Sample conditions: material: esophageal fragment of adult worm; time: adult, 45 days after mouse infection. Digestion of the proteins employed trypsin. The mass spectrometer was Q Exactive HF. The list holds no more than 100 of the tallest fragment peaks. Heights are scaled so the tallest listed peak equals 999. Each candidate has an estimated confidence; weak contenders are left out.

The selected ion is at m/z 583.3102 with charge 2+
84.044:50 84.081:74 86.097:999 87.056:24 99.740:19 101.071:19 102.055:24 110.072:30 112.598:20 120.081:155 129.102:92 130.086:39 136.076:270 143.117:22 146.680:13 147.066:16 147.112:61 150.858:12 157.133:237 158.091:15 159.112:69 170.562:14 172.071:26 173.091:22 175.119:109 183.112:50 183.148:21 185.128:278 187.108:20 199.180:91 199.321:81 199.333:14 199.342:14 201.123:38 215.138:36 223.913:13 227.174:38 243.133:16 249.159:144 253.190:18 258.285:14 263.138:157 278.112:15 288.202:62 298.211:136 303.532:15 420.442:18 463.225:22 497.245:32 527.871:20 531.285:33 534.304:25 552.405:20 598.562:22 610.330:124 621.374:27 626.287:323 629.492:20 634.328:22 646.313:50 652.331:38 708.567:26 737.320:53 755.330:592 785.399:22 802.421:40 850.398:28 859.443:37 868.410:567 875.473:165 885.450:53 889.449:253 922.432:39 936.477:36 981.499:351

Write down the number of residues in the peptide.
10 residues long.

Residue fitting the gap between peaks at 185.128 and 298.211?
The residue mass of leucine or isoleucine (L/I) is 113.084, which matches the gap of 113.083.

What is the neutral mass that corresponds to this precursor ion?
The m/z less the proton mass (1.00728), all multiplied by 2, is 1164.606 Da.

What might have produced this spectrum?
1. ALLLEYNSSR (confidence 90%)

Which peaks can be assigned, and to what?
m/z 175.119: y1
m/z 463.225: y4
m/z 626.287: y5
m/z 755.330: y6
m/z 868.410: y7
m/z 981.499: y8
m/z 185.128: b2
m/z 298.211: b3
m/z 158.091: y1-NH3
m/z 737.320: y6-H2O
m/z 850.398: y7-H2O
m/z 157.133: a2
m/z 199.180: internal LL-CO
m/z 215.138: internal LE-CO
m/z 227.174: internal LL
m/z 243.133: internal LE
m/z 278.112: internal YN
m/z 84.044: immonium E-H2O
m/z 86.097: immonium L/I
m/z 87.056: immonium N
m/z 102.055: immonium E
m/z 136.076: immonium Y
Probable second peptide in the scan: NREPILSGNLYNEVK, charge 3, m/z 582.64; its peaks: y1 147.112, b4 497.245, b5 610.330, y5 652.331, y8 936.477